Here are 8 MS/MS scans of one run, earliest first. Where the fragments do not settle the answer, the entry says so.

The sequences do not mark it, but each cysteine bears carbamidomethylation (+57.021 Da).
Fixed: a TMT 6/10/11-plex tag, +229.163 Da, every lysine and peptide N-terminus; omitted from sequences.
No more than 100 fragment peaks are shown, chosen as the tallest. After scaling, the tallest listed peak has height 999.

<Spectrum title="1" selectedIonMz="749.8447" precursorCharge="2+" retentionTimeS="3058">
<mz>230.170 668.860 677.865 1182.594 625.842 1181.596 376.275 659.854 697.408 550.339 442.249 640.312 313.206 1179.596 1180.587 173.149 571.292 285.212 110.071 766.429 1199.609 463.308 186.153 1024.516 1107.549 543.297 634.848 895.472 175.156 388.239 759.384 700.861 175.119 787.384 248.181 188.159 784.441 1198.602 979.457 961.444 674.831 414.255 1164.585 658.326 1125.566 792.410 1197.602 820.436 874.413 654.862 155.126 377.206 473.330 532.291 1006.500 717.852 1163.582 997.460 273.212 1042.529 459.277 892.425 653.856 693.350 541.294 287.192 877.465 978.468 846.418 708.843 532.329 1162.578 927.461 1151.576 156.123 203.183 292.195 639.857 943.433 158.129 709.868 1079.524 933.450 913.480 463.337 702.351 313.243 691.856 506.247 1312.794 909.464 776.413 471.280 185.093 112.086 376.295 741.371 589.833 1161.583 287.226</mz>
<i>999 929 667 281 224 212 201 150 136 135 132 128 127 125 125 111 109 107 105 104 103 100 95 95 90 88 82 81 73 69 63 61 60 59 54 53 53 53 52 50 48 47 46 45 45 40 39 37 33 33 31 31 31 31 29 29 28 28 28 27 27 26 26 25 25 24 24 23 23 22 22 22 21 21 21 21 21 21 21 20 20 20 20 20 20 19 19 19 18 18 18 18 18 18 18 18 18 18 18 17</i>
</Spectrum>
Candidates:
* M[Oxidation]EES[Phospho]FSSK (90%)
Explained intensity: 28%
Precursor neutral mass: 1497.675 Da
Fragment matches:
ion	m/z
y1+	376.275
y2+	463.308
y3+	550.339
y4+	697.408
b1+	377.206
b2+	506.247
y3-H2O+	532.329
y5-H3PO4+	766.429
y6-H3PO4+	895.472
y7-H3PO4+	1024.516
b2-CH4SO+	442.249
b3-CH4SO+	571.292
precursor-H3PO4++	700.861
precursor-CH4SO++	717.852
cleaved tag	230.170

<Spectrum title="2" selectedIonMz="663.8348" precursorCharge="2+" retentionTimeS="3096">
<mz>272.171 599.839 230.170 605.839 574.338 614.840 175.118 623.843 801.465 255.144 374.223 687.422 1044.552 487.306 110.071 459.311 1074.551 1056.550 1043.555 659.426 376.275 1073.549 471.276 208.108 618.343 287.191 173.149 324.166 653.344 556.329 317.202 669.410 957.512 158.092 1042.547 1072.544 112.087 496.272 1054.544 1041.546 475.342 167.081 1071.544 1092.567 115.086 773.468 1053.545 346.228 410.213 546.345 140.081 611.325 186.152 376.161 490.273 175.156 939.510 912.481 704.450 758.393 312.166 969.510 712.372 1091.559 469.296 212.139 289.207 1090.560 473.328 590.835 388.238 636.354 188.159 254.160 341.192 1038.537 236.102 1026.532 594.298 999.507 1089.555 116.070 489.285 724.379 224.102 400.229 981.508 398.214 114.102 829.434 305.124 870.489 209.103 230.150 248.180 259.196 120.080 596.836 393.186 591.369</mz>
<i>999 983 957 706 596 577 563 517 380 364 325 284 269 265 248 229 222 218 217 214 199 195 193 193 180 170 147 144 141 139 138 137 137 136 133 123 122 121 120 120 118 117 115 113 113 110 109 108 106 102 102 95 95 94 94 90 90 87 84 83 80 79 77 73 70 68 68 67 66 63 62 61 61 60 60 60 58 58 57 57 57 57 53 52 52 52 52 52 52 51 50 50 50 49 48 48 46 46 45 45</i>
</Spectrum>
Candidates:
* GSISLNSS[Phospho]PR (95%)
Explained intensity: 44%
Precursor neutral mass: 1325.655 Da
Fragment matches:
ion	m/z
y1+	175.118
y2+	272.171
b1+	287.191
b2+	374.223
b3+	487.306
b4+	574.338
b5+	687.422
b6+	801.465
y1-NH3+	158.092
y2-H2O+	254.160
y2-NH3+	255.144
y3-H3PO4+	341.192
b3-H2O+	469.296
b4-H2O+	556.329
b5-H2O+	669.410
b7-H2O+	870.489
b8-H3PO4+	957.512
a1+	259.196
a2+	346.228
a3+	459.311
a4+	546.345
a5+	659.426
a6+	773.468
precursor-H3PO4++	614.840
immonium R-NH3	112.087
cleaved tag	230.170

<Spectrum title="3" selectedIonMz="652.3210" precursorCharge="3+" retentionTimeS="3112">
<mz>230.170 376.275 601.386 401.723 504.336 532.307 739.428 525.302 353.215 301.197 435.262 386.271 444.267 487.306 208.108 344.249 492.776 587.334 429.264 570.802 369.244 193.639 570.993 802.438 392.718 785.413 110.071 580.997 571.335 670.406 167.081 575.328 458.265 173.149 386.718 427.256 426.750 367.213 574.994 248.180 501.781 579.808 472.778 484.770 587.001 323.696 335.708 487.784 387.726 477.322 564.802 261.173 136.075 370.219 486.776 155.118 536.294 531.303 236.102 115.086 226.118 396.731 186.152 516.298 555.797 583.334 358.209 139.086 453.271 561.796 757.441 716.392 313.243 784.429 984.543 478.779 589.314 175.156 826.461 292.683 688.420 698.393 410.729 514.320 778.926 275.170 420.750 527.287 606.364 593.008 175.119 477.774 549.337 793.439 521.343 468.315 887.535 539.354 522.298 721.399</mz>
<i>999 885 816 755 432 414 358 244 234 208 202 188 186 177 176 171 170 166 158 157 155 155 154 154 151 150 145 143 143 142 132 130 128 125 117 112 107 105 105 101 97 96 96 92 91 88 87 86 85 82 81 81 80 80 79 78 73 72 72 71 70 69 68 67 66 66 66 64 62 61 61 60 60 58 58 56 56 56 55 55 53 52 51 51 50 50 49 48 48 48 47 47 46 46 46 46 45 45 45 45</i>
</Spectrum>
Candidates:
* RYPSS[Phospho]ISSS[Phospho]PQK (55%)
* RYPSS[Phospho]ISS[Phospho]SPQK (30%)
* RYPS[Phospho]SISSS[Phospho]PQK (5%)
Positional isomers that this scan does not fully resolve.
Precursor neutral mass: 1953.941 Da
Fragment matches for the leading candidate:
ion	m/z
y1+	376.275
y2+	504.336
y3+	601.386
y3++	301.197
b1+	386.271
b1++	193.639
b2+	549.337
b2++	275.170
b3++	323.696
b4++	367.213
y2-NH3+	487.306
y3-NH3++	292.683
y4-H3PO4+	670.406
y4-H3PO4++	335.708
y5-H3PO4+	757.441
b2-NH3+	532.307
b4-NH3+	716.392
b4-H2O++	358.209
b5-H3PO4+	802.438
b5-H3PO4++	401.723
b6-H3PO4++	458.265
b7-H3PO4++	501.781
a2+	521.343
immonium Y	136.075
cleaved tag	230.170

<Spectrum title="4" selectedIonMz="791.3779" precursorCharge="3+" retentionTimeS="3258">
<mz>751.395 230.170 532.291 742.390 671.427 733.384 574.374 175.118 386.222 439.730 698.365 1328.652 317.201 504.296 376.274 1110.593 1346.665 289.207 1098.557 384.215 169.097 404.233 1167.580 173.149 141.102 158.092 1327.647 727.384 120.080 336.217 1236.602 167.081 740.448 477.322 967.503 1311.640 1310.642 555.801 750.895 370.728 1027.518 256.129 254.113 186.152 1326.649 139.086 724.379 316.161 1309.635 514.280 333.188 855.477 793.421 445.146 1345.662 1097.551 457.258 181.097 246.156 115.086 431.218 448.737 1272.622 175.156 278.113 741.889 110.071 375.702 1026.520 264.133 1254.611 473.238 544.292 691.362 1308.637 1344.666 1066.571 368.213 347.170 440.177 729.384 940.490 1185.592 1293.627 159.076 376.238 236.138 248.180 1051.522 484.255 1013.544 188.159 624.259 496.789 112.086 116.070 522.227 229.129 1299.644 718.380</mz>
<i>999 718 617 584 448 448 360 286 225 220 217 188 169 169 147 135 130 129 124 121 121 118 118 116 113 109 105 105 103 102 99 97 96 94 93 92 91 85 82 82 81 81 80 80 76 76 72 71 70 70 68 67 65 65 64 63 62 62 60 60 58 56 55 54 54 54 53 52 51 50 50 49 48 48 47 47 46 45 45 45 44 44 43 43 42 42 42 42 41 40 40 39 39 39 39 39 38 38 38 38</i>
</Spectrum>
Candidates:
* SSQPS[Phospho]PTAVPASDS[Phospho]PPTK (90%)
* SSQPSPT[Phospho]AVPASDS[Phospho]PPTK (5%)
Positional isomers that this scan does not fully resolve.
Explained intensity: 37%
Precursor neutral mass: 2371.112 Da
Fragment matches for the leading candidate:
ion	m/z
y1+	376.274
y2+	477.322
y3+	574.374
y4+	671.427
y4++	336.217
b1+	317.201
b2+	404.233
b3+	532.291
y5-H3PO4+	740.448
y5-H3PO4++	370.728
y6-H3PO4+	855.477
y8-H3PO4+	1013.544
y9-H3PO4+	1110.593
y9-H3PO4++	555.801
b2-H2O+	386.222
b3-H2O+	514.280
b5-H3PO4+	698.365
b8-H3PO4+	967.503
b9-H3PO4+	1066.571
a1+	289.207
a2+	376.238
a3+	504.296
int PAS	256.129
cleaved tag	230.170

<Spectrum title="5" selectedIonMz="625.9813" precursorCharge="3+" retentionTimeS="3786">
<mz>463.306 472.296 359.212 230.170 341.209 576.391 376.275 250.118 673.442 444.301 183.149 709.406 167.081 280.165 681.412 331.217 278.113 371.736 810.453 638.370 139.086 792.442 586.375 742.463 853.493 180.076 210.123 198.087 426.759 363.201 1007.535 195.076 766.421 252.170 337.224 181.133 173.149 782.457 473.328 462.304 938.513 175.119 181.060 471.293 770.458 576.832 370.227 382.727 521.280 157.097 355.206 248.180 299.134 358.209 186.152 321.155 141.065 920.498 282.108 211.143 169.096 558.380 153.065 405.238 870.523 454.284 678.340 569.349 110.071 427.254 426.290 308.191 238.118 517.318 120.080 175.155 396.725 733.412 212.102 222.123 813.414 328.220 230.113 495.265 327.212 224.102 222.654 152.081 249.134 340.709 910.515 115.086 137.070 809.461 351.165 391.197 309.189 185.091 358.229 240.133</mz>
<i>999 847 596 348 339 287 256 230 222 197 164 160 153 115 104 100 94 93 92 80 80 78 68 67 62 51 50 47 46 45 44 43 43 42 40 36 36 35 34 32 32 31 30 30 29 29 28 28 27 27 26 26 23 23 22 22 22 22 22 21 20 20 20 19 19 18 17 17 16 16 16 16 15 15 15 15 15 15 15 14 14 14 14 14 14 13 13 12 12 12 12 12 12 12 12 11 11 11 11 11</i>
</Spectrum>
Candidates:
* EIPS[Phospho]ATQS[Phospho]PISK (95%)
Explained intensity: 62%
Precursor neutral mass: 1874.922 Da
Fragment matches:
ion	m/z
y1+	376.275
y2+	463.306
y3+	576.391
y4+	673.442
y4++	337.224
b1+	359.212
b2+	472.296
b3+	569.349
y3-H2O+	558.380
y4-H2O++	328.220
y5-H3PO4+	742.463
y5-H3PO4++	371.736
y6-H3PO4+	870.523
b2-H2O+	454.284
b4-H3PO4+	638.370
b5-H3PO4+	709.406
b6-H3PO4+	810.453
b7-H3PO4+	938.513
a1+	331.217
a2+	444.301
int IP-CO	183.149
int IP	211.143
int TQ-H2O	212.102
int TQ	230.113
cleaved tag	230.170

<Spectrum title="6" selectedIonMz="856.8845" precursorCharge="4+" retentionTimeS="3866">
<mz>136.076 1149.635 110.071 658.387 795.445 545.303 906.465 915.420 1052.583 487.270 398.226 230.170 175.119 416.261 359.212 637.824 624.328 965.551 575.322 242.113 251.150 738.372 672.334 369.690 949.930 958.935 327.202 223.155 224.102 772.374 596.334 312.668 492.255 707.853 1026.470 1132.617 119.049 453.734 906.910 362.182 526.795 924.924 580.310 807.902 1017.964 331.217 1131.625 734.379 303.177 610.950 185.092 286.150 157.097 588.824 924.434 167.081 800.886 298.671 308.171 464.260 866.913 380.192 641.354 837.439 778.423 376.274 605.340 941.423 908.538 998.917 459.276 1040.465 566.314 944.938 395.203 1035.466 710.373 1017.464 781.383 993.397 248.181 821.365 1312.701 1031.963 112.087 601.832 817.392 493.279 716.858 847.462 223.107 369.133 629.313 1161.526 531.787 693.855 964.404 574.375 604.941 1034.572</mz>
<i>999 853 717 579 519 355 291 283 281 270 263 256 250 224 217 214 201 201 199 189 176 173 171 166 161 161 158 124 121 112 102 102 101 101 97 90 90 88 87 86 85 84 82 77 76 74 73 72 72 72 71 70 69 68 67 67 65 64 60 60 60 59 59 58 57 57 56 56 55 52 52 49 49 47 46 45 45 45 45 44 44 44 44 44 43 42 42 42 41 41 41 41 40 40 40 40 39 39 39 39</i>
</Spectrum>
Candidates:
* EQHNVS[Phospho]PRDSAEGNDS[Phospho]YPSGIHLELQR (90%)
* EQHNVS[Phospho]PRDSAEGNDSY[Phospho]PSGIHLELQR (5%)
Positional isomers that this scan does not fully resolve.
Explained intensity: 77%
Precursor neutral mass: 3423.509 Da
Fragment matches for the leading candidate:
ion	m/z
y1+	175.119
y2+	303.177
y3+	416.261
y4+	545.303
y5+	658.387
y6+	795.445
y6++	398.226
y7+	908.538
y8+	965.551
y9+	1052.583
y9++	526.795
y10+	1149.635
y10++	575.322
y11+	1312.701
b1+	359.212
b2+	487.270
b3+	624.328
b3++	312.668
b4+	738.372
b4++	369.690
b5+	837.439
y2-NH3+	286.150
y6-NH3+	778.423
y9-H2O+	1034.572
y10-H2O+	1131.625
y10-NH3+	1132.617
y10-H2O++	566.314
b6-H3PO4+	906.465
b6-H3PO4++	453.734
b8-H3PO4++	580.310
b9-H3PO4++	637.824
b11-H3PO4++	716.858
b12-H3PO4++	781.383
b12-H2O++	821.365
b14-H3PO4++	866.913
b15-H3PO4++	924.434
b15-H2O++	964.404
a1+	331.217
a2+	459.276
a3+	596.334
a4+	710.373
int PS-CO	157.097
int PS-H2O	167.081
int PS	185.092
int IH-CO	223.155
int PSG-H2O	224.102
int PSG	242.113
int IH	251.150
int GIH	308.171
int HLE-H2O	362.182
int HLE	380.192
int SGIH	395.203
int PSGIH	492.255
int IHLE	493.279
int PSGIHL	605.340
immonium H	110.071
immonium R-NH3	112.087
immonium Y	136.076
cleaved tag	230.170

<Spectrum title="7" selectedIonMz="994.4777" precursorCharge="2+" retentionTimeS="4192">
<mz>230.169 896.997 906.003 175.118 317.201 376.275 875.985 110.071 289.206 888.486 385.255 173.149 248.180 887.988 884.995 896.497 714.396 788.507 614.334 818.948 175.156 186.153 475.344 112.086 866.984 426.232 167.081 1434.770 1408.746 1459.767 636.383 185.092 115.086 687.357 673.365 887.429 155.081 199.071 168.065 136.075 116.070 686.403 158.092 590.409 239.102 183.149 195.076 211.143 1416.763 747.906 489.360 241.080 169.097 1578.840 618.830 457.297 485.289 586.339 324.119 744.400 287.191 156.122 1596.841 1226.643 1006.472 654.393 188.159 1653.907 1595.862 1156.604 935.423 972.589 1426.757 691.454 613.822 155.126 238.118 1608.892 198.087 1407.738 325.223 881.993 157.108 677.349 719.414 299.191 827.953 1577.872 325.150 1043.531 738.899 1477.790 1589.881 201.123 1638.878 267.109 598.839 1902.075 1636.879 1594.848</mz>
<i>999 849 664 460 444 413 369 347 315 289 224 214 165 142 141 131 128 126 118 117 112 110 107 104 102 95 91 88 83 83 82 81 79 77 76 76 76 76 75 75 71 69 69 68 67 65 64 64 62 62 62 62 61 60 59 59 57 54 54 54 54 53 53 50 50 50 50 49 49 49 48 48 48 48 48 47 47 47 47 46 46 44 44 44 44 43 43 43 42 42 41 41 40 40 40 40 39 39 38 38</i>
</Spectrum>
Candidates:
* SPAEGSERLS[Phospho]LS[Phospho]PLR (95%)
Explained intensity: 27%
Precursor neutral mass: 1986.941 Da
Fragment matches:
ion	m/z
y1+	175.118
y3+	385.255
b1+	317.201
b3+	485.289
b4+	614.334
b7+	887.429
b8+	1043.531
b9+	1156.604
y1-H2O+	157.108
y1-NH3+	158.092
a1+	289.206
a3+	457.297
a4+	586.339
immonium R-NH3	112.086
cleaved tag	230.169

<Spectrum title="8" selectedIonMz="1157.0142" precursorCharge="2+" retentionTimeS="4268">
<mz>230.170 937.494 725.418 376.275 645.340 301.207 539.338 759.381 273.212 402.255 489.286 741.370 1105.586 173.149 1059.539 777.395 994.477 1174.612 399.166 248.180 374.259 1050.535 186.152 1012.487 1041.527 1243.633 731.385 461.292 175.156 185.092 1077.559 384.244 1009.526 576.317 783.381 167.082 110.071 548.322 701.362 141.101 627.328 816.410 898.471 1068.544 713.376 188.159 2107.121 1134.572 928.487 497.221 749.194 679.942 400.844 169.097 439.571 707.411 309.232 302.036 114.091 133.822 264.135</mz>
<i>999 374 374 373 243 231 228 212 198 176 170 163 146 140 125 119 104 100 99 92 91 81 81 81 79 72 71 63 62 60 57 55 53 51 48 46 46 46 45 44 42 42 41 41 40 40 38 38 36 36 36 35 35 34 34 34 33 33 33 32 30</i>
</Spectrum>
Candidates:
* ATSSSNPS[Phospho]S[Phospho]PAPDWYK (80%)
* ATSSS[Phospho]NPSS[Phospho]PAPDWYK (15%)
Positional isomers that this scan does not fully resolve.
Precursor neutral mass: 2312.014 Da
Fragment matches for the leading candidate:
ion	m/z
y1+	376.275
y2+	539.338
y3+	725.418
y5+	937.494
y7+	1105.586
b1+	301.207
b2+	402.255
b3+	489.286
b4+	576.317
b6+	777.395
y3-H2O+	707.411
y8-H3PO4+	1174.612
b2-H2O+	384.244
b5-H2O+	645.340
b6-H2O+	759.381
a1+	273.212
a2+	374.259
a3+	461.292
a4+	548.322
int PA-CO	141.101
int PA	169.097
int PDW	399.166
cleaved tag	230.170

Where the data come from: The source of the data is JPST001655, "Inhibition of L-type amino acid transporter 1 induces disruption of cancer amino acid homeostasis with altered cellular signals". The material is from Homo sapiens. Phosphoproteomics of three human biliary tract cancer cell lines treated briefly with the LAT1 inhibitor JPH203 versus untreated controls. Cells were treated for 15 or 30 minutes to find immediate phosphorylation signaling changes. Conditions of this sample: material: biliary tract cancer cells; strain: KKU-100; time: 15 min; extract: Fe(III)-IMAC phosphopeptide enrichment. Protein digestion was performed with trypsin. The mass spectrometer used for acquisition was Q Exactive.